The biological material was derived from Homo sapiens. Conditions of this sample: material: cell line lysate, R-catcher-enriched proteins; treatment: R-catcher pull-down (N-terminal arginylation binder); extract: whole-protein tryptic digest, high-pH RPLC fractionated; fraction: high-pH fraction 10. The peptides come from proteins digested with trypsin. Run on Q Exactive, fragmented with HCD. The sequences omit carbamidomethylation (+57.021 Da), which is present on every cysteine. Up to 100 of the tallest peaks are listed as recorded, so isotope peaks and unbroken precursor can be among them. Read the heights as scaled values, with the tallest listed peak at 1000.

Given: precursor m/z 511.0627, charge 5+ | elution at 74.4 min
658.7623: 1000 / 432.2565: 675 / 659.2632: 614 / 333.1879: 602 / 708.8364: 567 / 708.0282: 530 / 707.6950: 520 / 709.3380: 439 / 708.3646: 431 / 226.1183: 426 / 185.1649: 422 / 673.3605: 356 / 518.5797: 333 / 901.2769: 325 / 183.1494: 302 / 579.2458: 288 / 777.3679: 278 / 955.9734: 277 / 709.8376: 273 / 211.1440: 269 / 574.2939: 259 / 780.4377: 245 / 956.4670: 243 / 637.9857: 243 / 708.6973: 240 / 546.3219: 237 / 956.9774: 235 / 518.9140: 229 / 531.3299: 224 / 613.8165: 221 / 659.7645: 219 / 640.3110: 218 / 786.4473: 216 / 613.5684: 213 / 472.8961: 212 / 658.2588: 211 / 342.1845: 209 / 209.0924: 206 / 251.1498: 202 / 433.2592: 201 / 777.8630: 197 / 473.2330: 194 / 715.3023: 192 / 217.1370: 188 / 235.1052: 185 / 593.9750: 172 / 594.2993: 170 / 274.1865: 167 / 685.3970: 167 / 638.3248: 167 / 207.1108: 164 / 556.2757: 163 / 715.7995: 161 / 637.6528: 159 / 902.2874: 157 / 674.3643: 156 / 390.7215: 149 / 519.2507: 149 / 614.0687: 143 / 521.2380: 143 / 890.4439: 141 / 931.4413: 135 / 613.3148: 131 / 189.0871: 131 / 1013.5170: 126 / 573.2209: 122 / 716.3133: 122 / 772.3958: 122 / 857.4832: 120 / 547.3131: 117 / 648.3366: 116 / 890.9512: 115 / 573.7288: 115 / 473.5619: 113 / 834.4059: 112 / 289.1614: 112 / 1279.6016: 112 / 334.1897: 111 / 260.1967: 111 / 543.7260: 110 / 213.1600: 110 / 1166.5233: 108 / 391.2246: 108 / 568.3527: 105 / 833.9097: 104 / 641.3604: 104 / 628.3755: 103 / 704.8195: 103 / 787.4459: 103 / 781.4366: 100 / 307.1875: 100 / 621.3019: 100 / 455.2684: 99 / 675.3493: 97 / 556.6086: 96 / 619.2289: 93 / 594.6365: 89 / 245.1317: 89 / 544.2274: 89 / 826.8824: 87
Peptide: TSNKPLMIIHHLD(-18.01)ECPHSQALK, favoured or TSNKPLMIIHHLDE(-18.01)CPHSQALK, outside chance
Protein match: Anterior gradient protein 2 homolog (AGR2, O95994); Position in protein: 67-88; Organism: Homo sapiens; Observed mass: 2550.277 Da
Peak labels under the best match:
m/z 260.1967: y2 +LK
m/z 546.3219: y5 +SQA
m/z 780.4377: y7 +PH
m/z 390.7215: y7++
m/z 1166.5233: y10 +D(-18.01)EC
m/z 1279.6016: y11 +L
m/z 640.3110: y11++
m/z 708.8364: y12++ +H
m/z 472.8961: y12+++
m/z 777.3679: y13++ +H
m/z 518.5797: y13+++
m/z 833.9097: y14++ +I
m/z 556.2757: y14+++
m/z 890.4439: y15++ +I
m/z 593.9750: y15+++
m/z 955.9734: y16++ +M
m/z 637.6528: y16+++
m/z 675.3493: y17+++ +L
m/z 707.6950: y18+++ +P
m/z 189.0871: b2 +TS
m/z 641.3604: b6
m/z 772.3958: b7 +M
m/z 333.1879: y6-H2O++
m/z 207.1108: b4-H2O++
m/z 342.1845: internal PLM
m/z 455.2684: internal PLMI
m/z 568.3527: internal PLMII
m/z 391.2246: y7++ M+1
m/z 473.2330: y12+++ M+1
m/z 518.9140: y13+++ M+1
m/z 519.2507: y13+++ M+2
m/z 556.6086: y14+++ M+1
m/z 637.9857: y16+++ M+1
m/z 638.3248: y16+++ M+2
m/z 708.0282: y18+++ M+1
m/z 708.3646: y18+++ M+2
m/z 708.6973: y18+++ M+3
m/z 709.3380: y12++ M+1
m/z 709.8376: y12++ M+2
m/z 777.8630: y13++ M+1
m/z 781.4366: y7 M+1
m/z 834.4059: y14++ M+1
m/z 890.9512: y15++ M+1
m/z 956.4670: y16++ M+1